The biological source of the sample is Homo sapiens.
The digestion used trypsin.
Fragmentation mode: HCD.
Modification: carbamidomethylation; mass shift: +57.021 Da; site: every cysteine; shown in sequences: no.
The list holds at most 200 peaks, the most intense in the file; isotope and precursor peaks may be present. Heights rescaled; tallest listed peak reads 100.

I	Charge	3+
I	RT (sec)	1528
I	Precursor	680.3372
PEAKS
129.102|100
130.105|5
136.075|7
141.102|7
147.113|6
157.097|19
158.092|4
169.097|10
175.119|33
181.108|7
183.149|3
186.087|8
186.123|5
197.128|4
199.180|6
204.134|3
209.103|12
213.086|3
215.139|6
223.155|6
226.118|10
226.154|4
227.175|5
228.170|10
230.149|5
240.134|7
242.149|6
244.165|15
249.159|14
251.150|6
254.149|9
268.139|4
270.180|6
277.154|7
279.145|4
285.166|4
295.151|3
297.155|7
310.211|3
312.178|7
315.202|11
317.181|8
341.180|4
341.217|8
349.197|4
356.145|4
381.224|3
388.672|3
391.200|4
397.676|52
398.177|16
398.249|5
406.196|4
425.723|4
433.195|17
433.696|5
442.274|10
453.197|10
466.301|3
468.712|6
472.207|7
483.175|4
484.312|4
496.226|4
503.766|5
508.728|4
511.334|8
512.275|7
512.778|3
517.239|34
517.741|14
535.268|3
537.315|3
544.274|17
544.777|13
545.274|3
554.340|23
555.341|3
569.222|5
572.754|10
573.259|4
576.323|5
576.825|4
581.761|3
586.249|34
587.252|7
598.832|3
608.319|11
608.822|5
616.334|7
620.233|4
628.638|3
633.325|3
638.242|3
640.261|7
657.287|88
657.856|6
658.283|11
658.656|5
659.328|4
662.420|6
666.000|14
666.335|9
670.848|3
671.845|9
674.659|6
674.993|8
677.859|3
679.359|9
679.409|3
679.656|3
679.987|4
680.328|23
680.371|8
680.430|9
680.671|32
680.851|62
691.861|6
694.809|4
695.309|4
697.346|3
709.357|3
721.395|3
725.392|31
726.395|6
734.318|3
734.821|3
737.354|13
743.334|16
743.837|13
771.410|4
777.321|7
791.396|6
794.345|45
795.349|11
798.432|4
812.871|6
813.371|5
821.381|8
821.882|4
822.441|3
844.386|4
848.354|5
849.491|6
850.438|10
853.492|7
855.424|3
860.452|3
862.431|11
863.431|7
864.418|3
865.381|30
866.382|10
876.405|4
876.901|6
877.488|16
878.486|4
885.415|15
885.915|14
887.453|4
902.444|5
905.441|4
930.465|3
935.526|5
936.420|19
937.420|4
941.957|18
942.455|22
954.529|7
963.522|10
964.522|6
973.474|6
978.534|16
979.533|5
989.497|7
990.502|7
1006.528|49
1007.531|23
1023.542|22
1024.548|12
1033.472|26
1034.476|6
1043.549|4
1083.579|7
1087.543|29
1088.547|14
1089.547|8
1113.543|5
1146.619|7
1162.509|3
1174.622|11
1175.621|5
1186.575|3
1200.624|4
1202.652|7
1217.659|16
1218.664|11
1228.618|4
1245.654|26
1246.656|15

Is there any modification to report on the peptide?
Yes, as follows: carbamylation on the N-terminus.

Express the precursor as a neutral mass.
2037.990 Da, calculated as (m/z − 1.00728) × 3.

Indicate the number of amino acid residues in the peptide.
It contains 17 residues.

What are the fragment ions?
129.10 is a1, 130.11 is a1+i, 141.10 is int PA-CO, 157.10 is b1, 158.09 is y1-NH3, 169.10 is int PA, 175.12 is y1, 181.11 is int AH-CO, 186.09 is int AN, 209.10 is int AH, 240.13 is int PAA, 242.15 is int LQ, 270.18 is b2, 285.17 is int QR, 295.15 is y2-NH3, 312.18 is y2, 356.15 is int PEE, 397.68 is y6(2+), 398.18 is y6(2+)+i, 398.25 is int LQR, 433.20 is y7(2+), 433.70 is y7(2+)+i, 453.20 is int PPEE, 468.71 is y8(2+), 472.21 is y3, 483.18 is int HANC, 503.77 is b8(2+), 508.73 is y9-NH3(2+), 517.24 is y9(2+), 517.74 is y9(2+)+i, 537.32 is b4-NH3, 554.34 is b4, 555.34 is b4+i, 569.22 is y4-NH3, 572.75 is y10-H2O(2+), 573.26 is y10-H2O(2+)+i, 581.76 is y10(2+), 586.25 is y4, 587.25 is y4+i, 640.26 is y5-NH3, 657.29 is y5, 674.66 is prec-NH3(3+), 674.99 is prec-NH3(3+)+i, 691.86 is b12(2+), 694.81 is y12(2+), 695.31 is y12(2+)+i, 743.33 is y13(2+), 743.84 is y13(2+)+i, 777.32 is y6-NH3, 794.35 is y6, 795.35 is y6+i, 812.87 is y14-NH3(2+), 813.37 is y14-NH3(2+)+i, 821.38 is y14(2+), 821.88 is y14(2+)+i, 848.35 is y7-NH3, 849.49 is a7, 860.45 is b7-NH3, 864.42 is b15(2+), 865.38 is y7, 866.38 is y7+i, 876.41 is y15-H2O(2+), 876.90 is y15-NH3(2+), 877.49 is b7, 878.49 is b7+i, 885.42 is y15(2+), 885.92 is y15(2+)+i, 936.42 is y8, 937.42 is y8+i, 941.96 is y16(2+), 942.46 is y16(2+)+i, 978.53 is a8, 979.53 is a8+i, 989.50 is b8-NH3, 990.50 is b8-NH3+i, 1006.53 is b8, 1007.53 is b8+i, 1033.47 is y9, 1034.48 is y9+i, 1146.62 is a10, 1162.51 is y10, 1174.62 is b10, 1175.62 is b10+i, 1217.66 is a11, 1218.66 is a11+i, 1228.62 is b11-NH3, 1245.65 is b11, 1246.66 is b11+i

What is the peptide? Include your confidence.
* (carb)-LLQRPPEEPAAHANCHR (99%)

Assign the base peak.
Identity of m/z 129.102: a1 - the first residue (L), charge 1+, minus CO.

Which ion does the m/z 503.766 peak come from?
That's b8(2+) at m/z 503.766, in other words the first 8 residues (LLQRPPEE), charge 2+.